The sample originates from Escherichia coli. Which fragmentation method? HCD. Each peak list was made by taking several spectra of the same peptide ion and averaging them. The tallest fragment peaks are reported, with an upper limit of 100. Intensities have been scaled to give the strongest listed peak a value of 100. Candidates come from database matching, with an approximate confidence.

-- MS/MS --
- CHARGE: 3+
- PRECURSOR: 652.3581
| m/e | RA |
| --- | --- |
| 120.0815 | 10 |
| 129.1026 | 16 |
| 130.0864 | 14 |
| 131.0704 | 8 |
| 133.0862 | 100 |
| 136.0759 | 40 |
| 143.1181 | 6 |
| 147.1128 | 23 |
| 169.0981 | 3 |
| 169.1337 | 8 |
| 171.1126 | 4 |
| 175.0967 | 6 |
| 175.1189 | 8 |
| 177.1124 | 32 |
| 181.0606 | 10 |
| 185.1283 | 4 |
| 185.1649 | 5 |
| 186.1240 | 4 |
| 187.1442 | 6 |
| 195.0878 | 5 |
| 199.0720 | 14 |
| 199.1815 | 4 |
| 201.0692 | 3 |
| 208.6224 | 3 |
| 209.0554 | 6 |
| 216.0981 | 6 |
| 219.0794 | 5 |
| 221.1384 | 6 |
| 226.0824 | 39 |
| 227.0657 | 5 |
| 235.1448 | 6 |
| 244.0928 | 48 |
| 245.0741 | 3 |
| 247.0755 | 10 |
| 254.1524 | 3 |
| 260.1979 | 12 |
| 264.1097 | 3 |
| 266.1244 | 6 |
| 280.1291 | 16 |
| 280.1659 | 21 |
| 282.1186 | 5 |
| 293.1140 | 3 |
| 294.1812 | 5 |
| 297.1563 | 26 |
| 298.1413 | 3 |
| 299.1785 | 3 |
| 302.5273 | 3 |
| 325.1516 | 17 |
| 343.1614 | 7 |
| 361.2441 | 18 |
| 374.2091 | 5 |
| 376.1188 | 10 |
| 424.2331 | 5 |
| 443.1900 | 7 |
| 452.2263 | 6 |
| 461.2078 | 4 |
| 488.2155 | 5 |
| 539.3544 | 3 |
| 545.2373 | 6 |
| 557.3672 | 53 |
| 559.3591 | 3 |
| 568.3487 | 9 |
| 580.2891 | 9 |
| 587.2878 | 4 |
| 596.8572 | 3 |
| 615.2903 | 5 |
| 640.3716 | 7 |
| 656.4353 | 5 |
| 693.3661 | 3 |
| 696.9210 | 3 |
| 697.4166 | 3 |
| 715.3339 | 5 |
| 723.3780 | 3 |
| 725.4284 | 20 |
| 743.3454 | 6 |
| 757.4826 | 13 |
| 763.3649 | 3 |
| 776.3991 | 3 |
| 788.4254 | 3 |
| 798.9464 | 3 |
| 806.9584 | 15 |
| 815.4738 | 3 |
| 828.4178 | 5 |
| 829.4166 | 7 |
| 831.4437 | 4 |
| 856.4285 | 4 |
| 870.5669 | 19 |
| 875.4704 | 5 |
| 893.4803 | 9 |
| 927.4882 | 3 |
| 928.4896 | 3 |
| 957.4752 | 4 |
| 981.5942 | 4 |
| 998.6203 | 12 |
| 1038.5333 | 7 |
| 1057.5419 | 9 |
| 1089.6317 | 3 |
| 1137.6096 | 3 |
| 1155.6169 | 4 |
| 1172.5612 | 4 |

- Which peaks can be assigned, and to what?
  129.1026 -> y1-H2O; 130.0864 -> y1-NH3; 136.0759 -> imm. Y; 143.1181 -> internal GL-CO; 147.1128 -> y1; 171.1126 -> internal GL; 195.0878 -> internal GH; 216.0981 -> a2; 226.0824 -> b2-H2O; 227.0657 -> b2-NH3; 244.0928 -> b2; 260.1979 -> y2; 264.1097 -> internal SGH-H2O; 266.1244 -> internal HQ; 282.1186 -> internal SGH; 325.1516 -> b3-H2O; 343.1614 -> b3; 361.2441 -> y3; 488.2155 -> b4-H2O; 539.3544 -> y5-H2O; 545.2373 -> b5-H2O; 557.3672 -> y5; 568.3487 -> y10++; 596.8572 -> y11++; 640.3716 -> y12++; 656.4353 -> y6; 696.9210 -> y13++; 697.4166 -> y13++ M+1; 725.4284 -> y14++; 757.4826 -> y7; 763.3649 -> b7; 806.9584 -> y15++; 870.5669 -> y8; 981.5942 -> y9-NH3; 998.6203 -> y9

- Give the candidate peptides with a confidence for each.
  ENVYGLSGHQITVPVTIK
Confidence: very strong, 99%

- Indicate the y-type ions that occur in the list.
  y1, y2, y3, y5, y6, y7, y8, y9, y10, y11, y12, y13, y14 and y15.

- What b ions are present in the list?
  b2, b3 and b7.

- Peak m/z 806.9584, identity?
  Identity of m/z 806.9584: y15++ - the last 15 residues (YGLSGHQITVPVTIK), charge 2+.